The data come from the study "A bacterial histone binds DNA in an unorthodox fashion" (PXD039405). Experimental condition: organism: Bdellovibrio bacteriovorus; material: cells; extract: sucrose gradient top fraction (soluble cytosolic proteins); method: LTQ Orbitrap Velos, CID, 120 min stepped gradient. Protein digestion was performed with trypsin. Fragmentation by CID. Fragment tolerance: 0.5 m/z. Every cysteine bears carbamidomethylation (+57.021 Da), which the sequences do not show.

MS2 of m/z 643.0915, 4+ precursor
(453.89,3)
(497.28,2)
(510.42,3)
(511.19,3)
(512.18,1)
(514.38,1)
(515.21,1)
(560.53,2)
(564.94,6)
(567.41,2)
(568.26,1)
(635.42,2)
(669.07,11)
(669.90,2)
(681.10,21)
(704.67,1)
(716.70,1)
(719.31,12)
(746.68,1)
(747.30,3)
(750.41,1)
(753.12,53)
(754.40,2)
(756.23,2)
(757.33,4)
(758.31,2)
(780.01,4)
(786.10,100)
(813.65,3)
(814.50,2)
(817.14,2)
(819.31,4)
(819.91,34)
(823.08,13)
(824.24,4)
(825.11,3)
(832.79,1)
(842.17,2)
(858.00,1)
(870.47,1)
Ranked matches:
- LTVTDHVRPVDSEVDRFIESVR - near certain
Mods: none; Molecular formula: C111H181N33O37; Theoretical neutral mass: 2568.3296 Da; Precursor error: +2.8 ppm; Intensity explained: 74%; Cleavages seen: 8 of 21; From protein: Protein tyrosine phosphatase (B9G79_12740, A0A1Z3NAB7); Organism: Bdellovibrio bacteriovorus; Precursor neutral mass: 2568.337 Da
What each peak is:
786.10 y20^3+
753.12 y19^3+
819.91 y21^3+
681.10 y17^3+
719.31 y18^3+
669.07 y11^2+
453.89 y7^2+
510.42 b9^2+